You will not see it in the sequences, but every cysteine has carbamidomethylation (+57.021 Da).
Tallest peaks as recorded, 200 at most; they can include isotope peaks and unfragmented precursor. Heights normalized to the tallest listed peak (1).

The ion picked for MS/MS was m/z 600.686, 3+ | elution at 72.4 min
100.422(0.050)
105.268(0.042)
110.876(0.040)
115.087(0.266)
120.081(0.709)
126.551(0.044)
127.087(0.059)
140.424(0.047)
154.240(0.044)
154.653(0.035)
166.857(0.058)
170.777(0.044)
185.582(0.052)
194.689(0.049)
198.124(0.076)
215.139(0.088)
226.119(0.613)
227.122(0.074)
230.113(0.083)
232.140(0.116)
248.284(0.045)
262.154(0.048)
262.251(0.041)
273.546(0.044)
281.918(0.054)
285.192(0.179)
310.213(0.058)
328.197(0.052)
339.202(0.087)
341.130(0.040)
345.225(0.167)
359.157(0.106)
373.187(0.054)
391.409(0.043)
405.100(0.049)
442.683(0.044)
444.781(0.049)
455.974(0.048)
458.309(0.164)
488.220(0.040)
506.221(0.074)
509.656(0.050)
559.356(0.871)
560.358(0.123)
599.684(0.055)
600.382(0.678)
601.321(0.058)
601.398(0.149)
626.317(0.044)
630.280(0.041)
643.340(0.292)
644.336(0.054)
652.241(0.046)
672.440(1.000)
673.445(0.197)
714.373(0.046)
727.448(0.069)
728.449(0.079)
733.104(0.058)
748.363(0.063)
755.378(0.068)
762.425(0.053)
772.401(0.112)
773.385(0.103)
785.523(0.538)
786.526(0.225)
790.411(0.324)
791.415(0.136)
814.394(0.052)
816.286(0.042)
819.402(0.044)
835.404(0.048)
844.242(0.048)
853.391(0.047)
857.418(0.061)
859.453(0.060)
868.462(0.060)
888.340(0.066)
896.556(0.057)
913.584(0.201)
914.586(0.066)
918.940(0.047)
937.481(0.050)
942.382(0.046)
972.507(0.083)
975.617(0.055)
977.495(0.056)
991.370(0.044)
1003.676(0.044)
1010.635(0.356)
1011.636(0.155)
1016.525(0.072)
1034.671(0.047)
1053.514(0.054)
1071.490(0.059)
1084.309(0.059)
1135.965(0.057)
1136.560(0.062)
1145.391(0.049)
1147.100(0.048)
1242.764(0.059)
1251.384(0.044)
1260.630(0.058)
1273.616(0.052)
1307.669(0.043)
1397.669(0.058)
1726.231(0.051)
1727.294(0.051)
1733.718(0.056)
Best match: [+43.0058]-IKTQEFPQILTLIGR
Estimated probability: 99%
Chemical formula: C82H138N22O23; Bond coverage: 10 of 14; Precursor neutral mass: 1799.036 Da; Order not fixed by the main ion series: I1-K2, T3-E5, G14-R15
Interpreted peaks: y6 at 672.44; y5 at 559.36; imm. F at 120.08; internal PQ at 226.12; y7 at 785.52; y9 at 1010.64; b6 at 790.41; b5 at 643.34; y7 M+1 at 786.53; y8 at 913.58; y6 M+1 at 673.45; b2 at 285.19; y3 at 345.23; y4 at 458.31; y9 M+1 at 1011.64; b6 M+1 at 791.42; y5 M+1 at 560.36; y2 at 232.14; b6-H2O at 772.40; internal TQE at 359.16; b6-NH3 at 773.39; internal LT at 215.14; internal PQI at 339.20; internal TQ at 230.11; internal PQ-CO at 198.12; internal PQ M+1 at 227.12; internal TQEF at 506.22; y8 M+1 at 914.59; y8-NH3 at 896.56; internal FPQ at 373.19; y3-NH3 at 328.20; b5-NH3 at 626.32

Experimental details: The sample under study is from Homo sapiens. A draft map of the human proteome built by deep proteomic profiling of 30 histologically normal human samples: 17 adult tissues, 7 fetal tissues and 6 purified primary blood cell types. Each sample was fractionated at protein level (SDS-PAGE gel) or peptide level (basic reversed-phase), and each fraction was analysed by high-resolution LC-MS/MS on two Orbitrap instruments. Proteins were subjected to digestion with trypsin. Fragmented by HCD.